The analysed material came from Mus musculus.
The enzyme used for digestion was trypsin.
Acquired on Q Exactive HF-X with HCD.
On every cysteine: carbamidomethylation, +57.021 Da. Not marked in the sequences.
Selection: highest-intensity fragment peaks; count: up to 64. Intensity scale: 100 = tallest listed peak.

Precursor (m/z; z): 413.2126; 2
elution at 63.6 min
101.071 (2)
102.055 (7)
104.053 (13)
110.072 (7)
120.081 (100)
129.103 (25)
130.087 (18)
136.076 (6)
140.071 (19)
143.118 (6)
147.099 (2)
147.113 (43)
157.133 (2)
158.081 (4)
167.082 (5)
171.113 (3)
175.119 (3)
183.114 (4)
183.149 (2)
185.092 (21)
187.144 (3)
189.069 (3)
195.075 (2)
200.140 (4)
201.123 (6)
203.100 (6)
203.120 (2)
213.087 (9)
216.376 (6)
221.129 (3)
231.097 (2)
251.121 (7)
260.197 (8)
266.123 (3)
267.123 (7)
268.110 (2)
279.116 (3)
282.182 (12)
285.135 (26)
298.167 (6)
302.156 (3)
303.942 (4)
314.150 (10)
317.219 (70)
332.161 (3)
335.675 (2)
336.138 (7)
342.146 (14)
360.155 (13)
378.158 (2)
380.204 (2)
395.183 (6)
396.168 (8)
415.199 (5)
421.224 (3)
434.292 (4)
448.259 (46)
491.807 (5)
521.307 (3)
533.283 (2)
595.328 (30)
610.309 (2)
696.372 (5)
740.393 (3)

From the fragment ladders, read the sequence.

Neutral precursor mass: 824.411 Da, from m/z 413.2126 at charge 2+.

The y ions, taken from the C-terminus, build up from water plus a proton (19.018):
y1 147.113: +128.095 = K
y2 260.197: +113.084 = L/I
y3 317.219: +57.022 = G
y4 448.259: +131.040 = M
y5 595.328: +147.069 = F
y6 696.372: +101.044 = T
Final y -> MH+: 129.05 = E

It matches ETFMGLK, which is 824.410 Da by calculation. These steps cannot tell L from I.

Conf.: confident, 99%
Interpreted peaks: 102.055 -> a1 | 104.053 -> M immonium | 120.081 -> F immonium | 129.103 -> y1-H2O | 130.087 -> y1-NH3 | 143.118 -> int. GL-CO | 147.113 -> y1 | 171.113 -> int. GL | 189.069 -> int. MG | 203.100 -> a2 | 213.087 -> b2-H2O | 231.097 -> b2 | 251.121 -> int. FM-CO | 260.197 -> y2 | 279.116 -> int. FM | 298.167 -> y5(2+) | 302.156 -> int. MGL | 317.219 -> y3 | 336.138 -> int. FMG | 360.155 -> b3-H2O | 448.259 -> y4 | 595.328 -> y5 | 696.372 -> y6